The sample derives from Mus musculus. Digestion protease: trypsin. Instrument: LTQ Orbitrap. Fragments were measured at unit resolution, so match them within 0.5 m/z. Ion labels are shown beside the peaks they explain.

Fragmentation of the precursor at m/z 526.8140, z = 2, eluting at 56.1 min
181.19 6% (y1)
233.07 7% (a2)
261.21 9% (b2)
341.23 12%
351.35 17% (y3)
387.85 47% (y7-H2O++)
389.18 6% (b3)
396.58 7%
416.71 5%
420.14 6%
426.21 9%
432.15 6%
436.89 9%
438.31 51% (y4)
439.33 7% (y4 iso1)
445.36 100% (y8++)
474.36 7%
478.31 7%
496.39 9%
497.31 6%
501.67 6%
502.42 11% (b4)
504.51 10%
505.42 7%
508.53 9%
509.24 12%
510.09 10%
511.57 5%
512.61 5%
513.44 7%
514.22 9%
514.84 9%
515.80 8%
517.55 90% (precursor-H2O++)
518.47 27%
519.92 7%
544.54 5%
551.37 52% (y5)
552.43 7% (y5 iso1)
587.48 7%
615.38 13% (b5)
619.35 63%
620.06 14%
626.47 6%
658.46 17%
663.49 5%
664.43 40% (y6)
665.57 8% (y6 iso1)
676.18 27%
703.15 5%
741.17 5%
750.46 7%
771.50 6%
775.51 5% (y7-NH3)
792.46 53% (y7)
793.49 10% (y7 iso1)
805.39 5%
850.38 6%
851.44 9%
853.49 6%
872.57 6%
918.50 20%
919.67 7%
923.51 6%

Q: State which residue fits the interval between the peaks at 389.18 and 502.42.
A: The residue mass of leucine or isoleucine (L/I) is 113.08, which matches the gap of 113.24.

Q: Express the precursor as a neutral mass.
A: 1051.613 Da [(m/z − 1.00728) × 2].

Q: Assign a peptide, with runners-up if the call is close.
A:
1. YPQLLSGIR[Label:13C(6)], near certain

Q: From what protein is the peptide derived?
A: Adenosylhomocysteinase (Ahcy, P50247), residues 143 to 151; number of other genes with the same peptide: 3.

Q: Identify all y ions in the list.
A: y1, y3, y4, y5, y6, y7 and y8.

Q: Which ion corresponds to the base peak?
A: m/z 445.36 is assigned as y8++, that is, the last 8 residues (PQLLSGIR), charge 2+.

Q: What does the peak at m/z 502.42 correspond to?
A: Identity of m/z 502.42: b4 - the first 4 residues (YPQL), charge 1+.